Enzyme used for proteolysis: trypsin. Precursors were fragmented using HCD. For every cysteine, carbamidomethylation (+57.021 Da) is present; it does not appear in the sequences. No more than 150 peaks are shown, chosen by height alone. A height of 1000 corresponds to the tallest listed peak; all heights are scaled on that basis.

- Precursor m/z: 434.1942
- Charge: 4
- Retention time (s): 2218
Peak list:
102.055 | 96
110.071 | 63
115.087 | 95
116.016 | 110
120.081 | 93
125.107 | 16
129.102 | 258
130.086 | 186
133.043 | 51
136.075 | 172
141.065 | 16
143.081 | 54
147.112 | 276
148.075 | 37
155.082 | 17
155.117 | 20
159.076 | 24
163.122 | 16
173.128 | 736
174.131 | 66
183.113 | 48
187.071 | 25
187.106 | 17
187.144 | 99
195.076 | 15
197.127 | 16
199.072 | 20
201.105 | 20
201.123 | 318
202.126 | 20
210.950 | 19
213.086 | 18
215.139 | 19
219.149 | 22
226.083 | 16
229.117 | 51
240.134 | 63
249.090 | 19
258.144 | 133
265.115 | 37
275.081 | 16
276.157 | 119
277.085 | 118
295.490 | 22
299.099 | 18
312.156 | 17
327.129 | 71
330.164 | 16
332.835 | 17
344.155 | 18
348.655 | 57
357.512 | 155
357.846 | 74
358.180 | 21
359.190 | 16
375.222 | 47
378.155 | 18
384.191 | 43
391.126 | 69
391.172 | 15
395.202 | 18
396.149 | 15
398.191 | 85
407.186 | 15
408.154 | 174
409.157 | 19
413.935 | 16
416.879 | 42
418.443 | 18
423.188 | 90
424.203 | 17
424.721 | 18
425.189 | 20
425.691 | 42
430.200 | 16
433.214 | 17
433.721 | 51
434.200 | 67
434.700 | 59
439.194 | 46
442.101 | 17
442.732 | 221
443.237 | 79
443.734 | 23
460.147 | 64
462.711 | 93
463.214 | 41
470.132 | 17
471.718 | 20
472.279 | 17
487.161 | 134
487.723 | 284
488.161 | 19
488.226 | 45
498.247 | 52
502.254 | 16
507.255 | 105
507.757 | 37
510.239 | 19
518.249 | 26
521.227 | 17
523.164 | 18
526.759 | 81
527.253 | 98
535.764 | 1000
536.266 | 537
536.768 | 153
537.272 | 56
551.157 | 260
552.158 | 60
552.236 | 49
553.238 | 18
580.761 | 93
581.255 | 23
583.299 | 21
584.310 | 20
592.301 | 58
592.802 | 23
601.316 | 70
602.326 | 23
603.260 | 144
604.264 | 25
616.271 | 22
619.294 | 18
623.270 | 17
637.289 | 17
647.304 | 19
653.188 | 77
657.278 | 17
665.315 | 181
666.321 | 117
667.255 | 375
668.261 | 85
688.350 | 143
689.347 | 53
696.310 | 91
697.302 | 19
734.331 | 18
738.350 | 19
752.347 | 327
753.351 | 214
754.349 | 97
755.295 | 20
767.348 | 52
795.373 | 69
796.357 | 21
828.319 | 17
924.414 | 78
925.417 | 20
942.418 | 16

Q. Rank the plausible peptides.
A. M(ox)ENCLGESRHEVEK
Posterior probability: 99%
Alternatives: none

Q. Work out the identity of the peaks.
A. 147.112 is y1, 276.157 is y2, 375.222 is y3, 442.732 is y7++, 295.490 is y7+++, 507.255 is y8++, 535.764 is y9++, 357.512 is y9+++, 592.301 is y10++, 395.202 is y10+++, 277.085 is b2, 391.126 is b3, 551.157 is b4, 129.102 is y1-H2O, 130.086 is y1-NH3, 258.144 is y2-H2O, 312.156 is y5-H2O++, 498.247 is y8-H2O++, 526.759 is y9-H2O++, 527.253 is y9-NH3++, 583.299 is y10-H2O++, 213.086 is b2-CH4SO, 327.129 is b3-CH4SO, 487.161 is b4-CH4SO, 249.090 is a2, 523.164 is a4, 510.239 is internal ESRH, 102.055 is imm. E, 110.071 is imm. H, 133.043 is imm. C(cam), 357.846 is y9+++ isotope, 358.180 is y9+++ 2nd isotope, 443.237 is y7++ isotope, 488.161 is b4-CH4SO isotope, 507.757 is y8++ isotope, 536.266 is y9++ isotope, 536.768 is y9++ 2nd isotope, 537.272 is y9++ 3rd isotope, 552.158 is b4 isotope, 592.802 is y10++ isotope

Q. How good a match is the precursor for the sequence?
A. Referenced to the computed m/z of 434.1950, the error is -1.8 ppm.

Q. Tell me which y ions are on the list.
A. y1, y2, y3, y7, y8, y9 and y10.

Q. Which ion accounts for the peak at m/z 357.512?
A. That's y9+++ at m/z 357.512, in other words the last 9 residues (GESRHEVEK), charge 3+.

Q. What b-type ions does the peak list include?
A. b2, b3 and b4.